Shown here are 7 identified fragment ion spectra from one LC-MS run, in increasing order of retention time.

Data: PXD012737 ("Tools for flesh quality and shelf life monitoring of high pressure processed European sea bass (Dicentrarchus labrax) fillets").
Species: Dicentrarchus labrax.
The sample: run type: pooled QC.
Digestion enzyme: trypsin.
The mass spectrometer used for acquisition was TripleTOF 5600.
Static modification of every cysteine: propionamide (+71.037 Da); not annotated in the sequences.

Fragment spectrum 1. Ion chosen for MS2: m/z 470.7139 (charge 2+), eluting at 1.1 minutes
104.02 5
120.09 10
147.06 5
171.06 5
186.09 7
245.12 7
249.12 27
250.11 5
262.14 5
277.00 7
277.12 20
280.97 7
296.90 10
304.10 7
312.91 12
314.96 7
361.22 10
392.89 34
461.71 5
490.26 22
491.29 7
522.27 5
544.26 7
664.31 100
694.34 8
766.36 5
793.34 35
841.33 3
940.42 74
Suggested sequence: FECEVSR (0.98)
Calculated monoisotopic mass: 939.4120 Da
Share of listed intensity explained: 65%
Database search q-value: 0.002
Fragment ions:
104.02 5 n/a
120.09 10 n/a
147.06 5 n/a
171.06 5 n/a
186.09 7 n/a
245.12 7 y2-17
249.12 27 a2
250.11 5 n/a
262.14 5 n/a
277.00 7 n/a
277.12 20 b2
280.97 7 n/a
296.90 10 n/a
304.10 7 n/a
312.91 12 n/a
314.96 7 n/a
361.22 10 y3
392.89 34 n/a
461.71 5 prec-18^2
490.26 22 y4
491.29 7 n/a
522.27 5 n/a
544.26 7 n/a
664.31 100 y5
694.34 8 n/a
766.36 5 n/a
793.34 35 y6
841.33 3 n/a
940.42 74 prec

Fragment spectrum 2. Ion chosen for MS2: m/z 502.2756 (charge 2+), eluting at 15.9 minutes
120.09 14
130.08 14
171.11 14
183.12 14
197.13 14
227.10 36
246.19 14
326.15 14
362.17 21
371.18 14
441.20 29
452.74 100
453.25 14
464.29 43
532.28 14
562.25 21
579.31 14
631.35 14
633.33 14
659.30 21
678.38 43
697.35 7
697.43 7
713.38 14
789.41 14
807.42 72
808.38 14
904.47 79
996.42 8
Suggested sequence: VPEVDFAVK (0.99)
Calculated monoisotopic mass: 1002.5386 Da
Share of listed intensity explained: 64%
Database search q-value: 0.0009
Fragment ions:
120.09 14 n/a
130.08 14 n/a
171.11 14 n/a
183.12 14 n/a
197.13 14 b2
227.10 36 int. PE
246.19 14 n/a
326.15 14 n/a
362.17 21 int. VDF
371.18 14 n/a
441.20 29 n/a
452.74 100 y8^2
453.25 14 n/a
464.29 43 y4
532.28 14 n/a
562.25 21 n/a
579.31 14 y5
631.35 14 n/a
633.33 14 n/a
659.30 21 int. PEVDFA
678.38 43 y6
697.35 7 n/a
697.43 7 n/a
713.38 14 n/a
789.41 14 y7-18
807.42 72 y7
808.38 14 n/a
904.47 79 y8
996.42 8 n/a

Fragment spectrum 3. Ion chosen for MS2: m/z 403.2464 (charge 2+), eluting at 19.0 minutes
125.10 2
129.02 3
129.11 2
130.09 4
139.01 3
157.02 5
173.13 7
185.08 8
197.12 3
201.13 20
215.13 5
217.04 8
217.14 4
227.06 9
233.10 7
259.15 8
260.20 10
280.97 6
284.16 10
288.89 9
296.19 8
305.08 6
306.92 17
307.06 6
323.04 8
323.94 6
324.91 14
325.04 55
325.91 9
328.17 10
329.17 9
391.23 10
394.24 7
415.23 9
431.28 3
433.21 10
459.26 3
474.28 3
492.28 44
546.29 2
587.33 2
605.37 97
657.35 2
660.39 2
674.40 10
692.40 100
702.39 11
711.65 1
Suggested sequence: LSLTMLK (0.98)
Calculated monoisotopic mass: 804.4779 Da
Share of listed intensity explained: 54%
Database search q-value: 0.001
Fragment ions:
125.10 2 n/a
129.02 3 n/a
129.11 2 n/a
130.09 4 y1-17
139.01 3 n/a
157.02 5 n/a
173.13 7 n/a
185.08 8 n/a
197.12 3 n/a
201.13 20 b2
215.13 5 n/a
217.04 8 n/a
217.14 4 n/a
227.06 9 n/a
233.10 7 int. TM
259.15 8 n/a
260.20 10 y2
280.97 6 n/a
284.16 10 n/a
288.89 9 n/a
296.19 8 b3-18
305.08 6 n/a
306.92 17 n/a
307.06 6 n/a
323.04 8 n/a
323.94 6 n/a
324.91 14 n/a
325.04 55 n/a
325.91 9 n/a
328.17 10 n/a
329.17 9 n/a
391.23 10 y3
394.24 7 prec-18^2
415.23 9 n/a
431.28 3 n/a
433.21 10 n/a
459.26 3 int. LTML
474.28 3 y4-18
492.28 44 y4
546.29 2 b5
587.33 2 n/a
605.37 97 y5
657.35 2 n/a
660.39 2 n/a
674.40 10 y6-18
692.40 100 y6
702.39 11 n/a
711.65 1 n/a

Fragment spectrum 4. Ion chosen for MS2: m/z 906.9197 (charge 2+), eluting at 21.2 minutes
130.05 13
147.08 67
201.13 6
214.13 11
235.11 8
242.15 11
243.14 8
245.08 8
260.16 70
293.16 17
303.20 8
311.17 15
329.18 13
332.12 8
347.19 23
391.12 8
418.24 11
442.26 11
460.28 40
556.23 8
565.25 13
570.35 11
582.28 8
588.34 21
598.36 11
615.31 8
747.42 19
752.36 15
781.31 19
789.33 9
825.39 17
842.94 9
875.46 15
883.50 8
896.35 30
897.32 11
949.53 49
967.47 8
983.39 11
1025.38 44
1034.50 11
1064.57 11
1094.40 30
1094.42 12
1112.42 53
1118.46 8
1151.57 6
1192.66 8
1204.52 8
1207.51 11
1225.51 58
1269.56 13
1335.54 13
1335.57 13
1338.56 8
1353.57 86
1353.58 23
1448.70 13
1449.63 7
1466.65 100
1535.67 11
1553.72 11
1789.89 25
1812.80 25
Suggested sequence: KDFCSEDESLQISLQ (0.99)
Calculated monoisotopic mass: 1811.8247 Da
Share of listed intensity explained: 61%
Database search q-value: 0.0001
Fragment ions:
130.05 13 y1-17
147.08 67 y1
201.13 6 n/a
214.13 11 n/a
235.11 8 n/a
242.15 11 y2-18
243.14 8 y2-17
245.08 8 int. ED
260.16 70 y2
293.16 17 n/a
303.20 8 n/a
311.17 15 n/a
329.18 13 y3-18
332.12 8 n/a
347.19 23 y3
391.12 8 n/a
418.24 11 n/a
442.26 11 y4-18
460.28 40 y4
556.23 8 n/a
565.25 13 b4
570.35 11 n/a
582.28 8 n/a
588.34 21 y5
598.36 11 n/a
615.31 8 n/a
747.42 19 n/a
752.36 15 n/a
781.31 19 b6
789.33 9 n/a
825.39 17 b14-17^2
842.94 9 n/a
875.46 15 n/a
883.50 8 n/a
896.35 30 b7
897.32 11 n/a
949.53 49 n/a
967.47 8 n/a
983.39 11 n/a
1025.38 44 b8
1034.50 11 n/a
1064.57 11 n/a
1094.40 30 b9-18
1094.42 12 n/a
1112.42 53 b9
1118.46 8 n/a
1151.57 6 n/a
1192.66 8 n/a
1204.52 8 n/a
1207.51 11 b10-18
1225.51 58 b10
1269.56 13 n/a
1335.54 13 n/a
1335.57 13 b11-18
1338.56 8 n/a
1353.57 86 b11
1353.58 23 n/a
1448.70 13 n/a
1449.63 7 b12-17
1466.65 100 b12
1535.67 11 b13-18
1553.72 11 n/a
1789.89 25 n/a
1812.80 25 n/a

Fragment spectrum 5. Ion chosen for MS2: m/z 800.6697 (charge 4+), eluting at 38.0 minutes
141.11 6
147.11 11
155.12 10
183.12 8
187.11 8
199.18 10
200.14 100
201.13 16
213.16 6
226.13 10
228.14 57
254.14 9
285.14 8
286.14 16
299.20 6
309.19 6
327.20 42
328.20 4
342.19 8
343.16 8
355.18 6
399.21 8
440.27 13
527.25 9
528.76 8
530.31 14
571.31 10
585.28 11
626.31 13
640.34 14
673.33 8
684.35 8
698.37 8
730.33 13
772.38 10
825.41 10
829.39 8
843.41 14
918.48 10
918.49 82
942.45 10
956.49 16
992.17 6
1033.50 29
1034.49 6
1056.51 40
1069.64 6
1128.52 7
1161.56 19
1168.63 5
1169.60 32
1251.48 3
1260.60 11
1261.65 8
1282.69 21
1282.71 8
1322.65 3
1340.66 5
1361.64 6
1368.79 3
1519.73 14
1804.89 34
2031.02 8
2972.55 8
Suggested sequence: NIVLDEDKEILLGDLGTTVQDPYQHFVK (0.90)
Calculated monoisotopic mass: 3198.6449 Da
Share of listed intensity explained: 60%
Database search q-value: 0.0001
Fragment ions:
141.11 6 n/a
147.11 11 y1
155.12 10 n/a
183.12 8 n/a
187.11 8 n/a
199.18 10 n/a
200.14 100 a2
201.13 16 n/a
213.16 6 n/a
226.13 10 n/a
228.14 57 b2
254.14 9 n/a
285.14 8 n/a
286.14 16 int. LGD
299.20 6 n/a
309.19 6 b3-18
327.20 42 b3
328.20 4 n/a
342.19 8 n/a
343.16 8 int. VQD
355.18 6 n/a
399.21 8 n/a
440.27 13 n/a
527.25 9 n/a
528.76 8 b9^2
530.31 14 y4
571.31 10 n/a
585.28 11 n/a
626.31 13 n/a
640.34 14 n/a
673.33 8 n/a
684.35 8 b6
698.37 8 n/a
730.33 13 n/a
772.38 10 n/a
825.41 10 n/a
829.39 8 n/a
843.41 14 n/a
918.48 10 n/a
918.49 82 y7
942.45 10 n/a
956.49 16 n/a
992.17 6 n/a
1033.50 29 y8
1034.49 6 n/a
1056.51 40 b9
1069.64 6 n/a
1128.52 7 n/a
1161.56 19 y9
1168.63 5 n/a
1169.60 32 b10
1251.48 3 n/a
1260.60 11 n/a
1261.65 8 n/a
1282.69 21 b11
1282.71 8 n/a
1322.65 3 n/a
1340.66 5 n/a
1361.64 6 n/a
1368.79 3 n/a
1519.73 14 y13
1804.89 34 y16
2031.02 8 y18
2972.55 8 y26

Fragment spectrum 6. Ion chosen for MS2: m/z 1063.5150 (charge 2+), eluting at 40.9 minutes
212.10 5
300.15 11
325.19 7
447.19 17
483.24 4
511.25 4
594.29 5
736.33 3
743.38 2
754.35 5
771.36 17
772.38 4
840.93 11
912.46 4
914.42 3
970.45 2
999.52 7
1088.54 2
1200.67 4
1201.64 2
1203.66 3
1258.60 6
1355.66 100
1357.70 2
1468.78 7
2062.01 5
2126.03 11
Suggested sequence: GEIM[Oxidation]PNIPQMSAFWYAVR (0.90)
Calculated monoisotopic mass: 2125.0125 Da
Share of listed intensity explained: 70%
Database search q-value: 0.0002
Fragment ions:
212.10 5 n/a
300.15 11 b3
325.19 7 int. PNI
447.19 17 b4
483.24 4 n/a
511.25 4 n/a
594.29 5 b6-64
736.33 3 n/a
743.38 2 n/a
754.35 5 b7-17
771.36 17 b7
772.38 4 n/a
840.93 11 n/a
912.46 4 y7
914.42 3 n/a
970.45 2 n/a
999.52 7 y8
1088.54 2 n/a
1200.67 4 n/a
1201.64 2 n/a
1203.66 3 n/a
1258.60 6 y10
1355.66 100 y11
1357.70 2 n/a
1468.78 7 n/a
2062.01 5 n/a
2126.03 11 n/a

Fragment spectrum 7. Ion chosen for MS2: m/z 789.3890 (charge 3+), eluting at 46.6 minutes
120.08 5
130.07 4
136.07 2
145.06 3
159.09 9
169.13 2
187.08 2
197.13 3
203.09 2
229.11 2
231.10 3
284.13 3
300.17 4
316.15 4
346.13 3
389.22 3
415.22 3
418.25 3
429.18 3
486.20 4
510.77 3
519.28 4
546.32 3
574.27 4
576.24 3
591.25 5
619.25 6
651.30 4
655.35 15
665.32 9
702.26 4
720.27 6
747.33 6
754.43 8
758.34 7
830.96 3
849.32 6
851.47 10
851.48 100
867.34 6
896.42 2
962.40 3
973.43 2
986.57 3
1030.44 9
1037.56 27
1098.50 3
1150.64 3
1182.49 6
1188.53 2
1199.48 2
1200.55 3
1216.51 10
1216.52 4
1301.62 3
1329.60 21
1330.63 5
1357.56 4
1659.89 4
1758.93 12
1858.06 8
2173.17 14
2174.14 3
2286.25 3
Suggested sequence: GFNYHQGPEWLWPVGYFLR (0.90)
Calculated monoisotopic mass: 2365.1433 Da
Share of listed intensity explained: 57%
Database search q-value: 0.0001
Fragment ions:
120.08 5 imm. F
130.07 4 n/a
136.07 2 imm. Y
145.06 3 n/a
159.09 9 imm. W
169.13 2 int. PV-28
187.08 2 n/a
197.13 3 int. PV
203.09 2 n/a
229.11 2 n/a
231.10 3 n/a
284.13 3 n/a
300.17 4 int. WL
316.15 4 n/a
346.13 3 n/a
389.22 3 n/a
415.22 3 n/a
418.25 3 y3-17
429.18 3 n/a
486.20 4 n/a
510.77 3 y8-17^2
519.28 4 y8^2
546.32 3 n/a
574.27 4 n/a
576.24 3 n/a
591.25 5 n/a
619.25 6 n/a
651.30 4 n/a
655.35 15 y5
665.32 9 b11^2
702.26 4 n/a
720.27 6 n/a
747.33 6 b6
754.43 8 y6
758.34 7 b12^2
830.96 3 n/a
849.32 6 n/a
851.47 10 n/a
851.48 100 y7
867.34 6 n/a
896.42 2 n/a
962.40 3 n/a
973.43 2 n/a
986.57 3 n/a
1030.44 9 b9
1037.56 27 y8
1098.50 3 n/a
1150.64 3 y9
1182.49 6 n/a
1188.53 2 a10
1199.48 2 b10-17
1200.55 3 n/a
1216.51 10 n/a
1216.52 4 b10
1301.62 3 n/a
1329.60 21 b11
1330.63 5 n/a
1357.56 4 n/a
1659.89 4 n/a
1758.93 12 n/a
1858.06 8 n/a
2173.17 14 n/a
2174.14 3 n/a
2286.25 3 n/a